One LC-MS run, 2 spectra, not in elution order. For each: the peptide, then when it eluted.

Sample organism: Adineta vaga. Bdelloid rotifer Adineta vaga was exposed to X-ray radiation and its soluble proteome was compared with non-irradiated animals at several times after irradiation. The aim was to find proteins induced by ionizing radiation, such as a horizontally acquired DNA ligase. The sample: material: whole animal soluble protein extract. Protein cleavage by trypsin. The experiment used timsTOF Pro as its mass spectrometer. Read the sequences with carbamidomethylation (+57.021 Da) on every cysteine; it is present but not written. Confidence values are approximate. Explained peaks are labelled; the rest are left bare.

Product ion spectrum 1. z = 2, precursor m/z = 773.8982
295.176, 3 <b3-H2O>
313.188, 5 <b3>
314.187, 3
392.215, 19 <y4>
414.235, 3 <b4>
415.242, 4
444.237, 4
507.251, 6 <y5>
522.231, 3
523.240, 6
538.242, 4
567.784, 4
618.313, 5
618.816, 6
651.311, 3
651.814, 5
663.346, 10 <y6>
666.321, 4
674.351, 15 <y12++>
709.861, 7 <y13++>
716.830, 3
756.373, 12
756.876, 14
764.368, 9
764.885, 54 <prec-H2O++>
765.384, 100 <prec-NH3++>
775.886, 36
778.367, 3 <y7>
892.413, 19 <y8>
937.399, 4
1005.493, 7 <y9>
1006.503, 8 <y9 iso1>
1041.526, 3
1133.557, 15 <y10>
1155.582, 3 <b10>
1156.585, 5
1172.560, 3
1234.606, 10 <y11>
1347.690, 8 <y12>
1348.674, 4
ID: QAITQLNDRN[Deamidated]GTSK
Probability correct: 0.99
tR = 15.5 min

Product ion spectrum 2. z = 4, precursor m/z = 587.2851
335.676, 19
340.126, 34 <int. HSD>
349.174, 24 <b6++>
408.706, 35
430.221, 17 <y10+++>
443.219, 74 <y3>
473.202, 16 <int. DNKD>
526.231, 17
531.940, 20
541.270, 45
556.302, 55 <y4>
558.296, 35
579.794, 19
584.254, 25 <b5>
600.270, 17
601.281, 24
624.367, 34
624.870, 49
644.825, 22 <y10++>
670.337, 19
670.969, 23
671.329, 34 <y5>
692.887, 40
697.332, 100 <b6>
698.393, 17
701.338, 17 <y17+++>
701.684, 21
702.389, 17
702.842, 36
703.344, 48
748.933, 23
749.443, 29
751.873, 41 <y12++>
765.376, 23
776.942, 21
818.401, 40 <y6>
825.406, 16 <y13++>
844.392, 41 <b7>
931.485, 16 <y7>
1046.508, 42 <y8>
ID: PFHSDLFVDNKDLFDLMHR
Probability correct: 0.99
tR = 74.9 min